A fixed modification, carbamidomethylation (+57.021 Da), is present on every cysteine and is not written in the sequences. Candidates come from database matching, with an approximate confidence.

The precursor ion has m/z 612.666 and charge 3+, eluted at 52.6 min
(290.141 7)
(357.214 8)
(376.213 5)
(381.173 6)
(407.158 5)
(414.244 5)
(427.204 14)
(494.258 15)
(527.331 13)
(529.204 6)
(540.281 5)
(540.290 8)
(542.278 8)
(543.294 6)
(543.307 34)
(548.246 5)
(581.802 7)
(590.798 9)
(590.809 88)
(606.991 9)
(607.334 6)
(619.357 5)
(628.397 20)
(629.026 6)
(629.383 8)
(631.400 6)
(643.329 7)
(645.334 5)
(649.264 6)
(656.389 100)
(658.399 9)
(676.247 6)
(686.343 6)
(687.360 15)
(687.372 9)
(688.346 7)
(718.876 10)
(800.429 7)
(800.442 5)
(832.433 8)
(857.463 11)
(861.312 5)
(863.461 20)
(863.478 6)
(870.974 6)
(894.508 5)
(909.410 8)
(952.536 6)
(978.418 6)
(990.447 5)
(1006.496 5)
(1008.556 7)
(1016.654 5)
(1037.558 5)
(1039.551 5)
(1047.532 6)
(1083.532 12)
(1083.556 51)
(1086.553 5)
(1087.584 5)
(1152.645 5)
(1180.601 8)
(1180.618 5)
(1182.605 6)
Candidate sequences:
1) RSLWLPPEGIFLHDR (confidence 0.99)
Elemental formula: C86H130N24O21
Matched intensity: 55%
Backbone bonds with an ion: 9 of 14
Source protein: Large ribosomal subunit protein uL2 (rpl2, A0ABY6HRV1)
Position in protein: 66-80
Taxon: Candidatus Lokiarchaeum
Annotation: {"290.14": "y2", "427.20": "y3", "540.29": "y4", "687.36": "y5", "800.44": "y6", "857.46": "y7", "1083.56": "y9", "542.28": "y9++", "1180.62": "y10", "590.81": "y10++", "543.31": "b4", "656.39": "b5", "581.80": "y10-H2O++", "628.40": "a5", "606.99": "parent-NH3+++", "494.26": "internal-PPEGI"}

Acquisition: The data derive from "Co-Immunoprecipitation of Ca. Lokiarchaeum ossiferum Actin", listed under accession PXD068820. Organism: Candidatus Lokiarchaeum ossiferum. Recorded for this sample: material: formaldehyde-crosslinked cell lysate; treatment: anti-Lokiactin antibody pull-down; extract: immunoprecipitation, on-bead digest. The proteins were cleaved with trypsin. The instrument in this experiment was timsTOF HT.